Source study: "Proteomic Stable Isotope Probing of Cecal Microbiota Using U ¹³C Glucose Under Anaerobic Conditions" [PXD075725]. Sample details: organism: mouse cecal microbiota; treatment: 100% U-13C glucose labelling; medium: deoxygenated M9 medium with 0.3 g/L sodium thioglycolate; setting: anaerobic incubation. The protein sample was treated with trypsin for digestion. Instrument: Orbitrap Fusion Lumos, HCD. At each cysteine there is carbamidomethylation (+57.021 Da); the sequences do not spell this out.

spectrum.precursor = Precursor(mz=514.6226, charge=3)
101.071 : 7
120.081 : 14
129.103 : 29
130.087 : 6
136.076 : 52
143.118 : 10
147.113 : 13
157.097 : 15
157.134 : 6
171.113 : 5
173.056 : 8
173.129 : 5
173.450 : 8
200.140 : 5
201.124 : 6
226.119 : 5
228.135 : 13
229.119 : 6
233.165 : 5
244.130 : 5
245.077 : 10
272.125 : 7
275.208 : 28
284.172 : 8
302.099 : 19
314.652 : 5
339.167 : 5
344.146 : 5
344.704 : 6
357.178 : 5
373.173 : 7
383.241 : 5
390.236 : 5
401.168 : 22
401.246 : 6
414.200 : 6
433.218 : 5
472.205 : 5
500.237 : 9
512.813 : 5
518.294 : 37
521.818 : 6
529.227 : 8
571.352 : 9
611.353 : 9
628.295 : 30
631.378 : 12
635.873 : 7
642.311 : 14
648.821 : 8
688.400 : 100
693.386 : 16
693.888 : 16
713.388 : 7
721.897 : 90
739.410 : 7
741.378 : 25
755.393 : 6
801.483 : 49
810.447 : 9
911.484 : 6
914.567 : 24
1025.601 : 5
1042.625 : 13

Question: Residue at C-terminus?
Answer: Lysine, symbol K.

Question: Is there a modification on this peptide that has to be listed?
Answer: No modifications to list.

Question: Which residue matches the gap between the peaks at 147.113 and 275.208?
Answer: The gap equals 128.095 and corresponds to lysine (K), which has a residue mass of 128.095.

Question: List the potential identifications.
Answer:
* VGDEVQILGLGADKK	almost certain

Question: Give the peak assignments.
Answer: 101.071 is immonium Q | 129.103 is a2+ | 130.087 is y1-NH3+ | 143.118 is internal-LG-CO | 147.113 is y1+ | 157.097 is b2+ | 171.113 is internal-LG | 173.056 is internal-GD | 200.140 is internal-VQ-CO | 201.124 is internal-EV-CO | 228.135 is internal-VQ | 229.119 is internal-EV | 244.130 is a3+ | 245.077 is internal-DE | 272.125 is b3+ | 275.208 is y2+ | 302.099 is internal-GDE | 339.167 is internal-EVQ-H2O | 344.146 is internal-DEV | 344.704 is y7++ | 357.178 is internal-EVQ | 373.173 is a4+ | 390.236 is y3+ | 401.168 is b4+ | 401.246 is y8++ | 472.205 is internal-DEVQ | 500.237 is b5+ | 512.813 is y10-H2O++ | 518.294 is y5+ | 521.818 is y10++ | 571.352 is y11++ | 628.295 is b6+ | 631.378 is y6+ | 635.873 is y12++ | 688.400 is y7+ | 693.386 is y13++ | 693.888 is y13++ iso1 | 713.388 is y14-NH3++ | 721.897 is y14++ | 741.378 is b7+ | 801.483 is y8+ | 911.484 is b9+ | 914.567 is y9+ | 1025.601 is y10-NH3+ | 1042.625 is y10+

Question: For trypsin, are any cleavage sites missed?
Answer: 1 left uncut: after K14.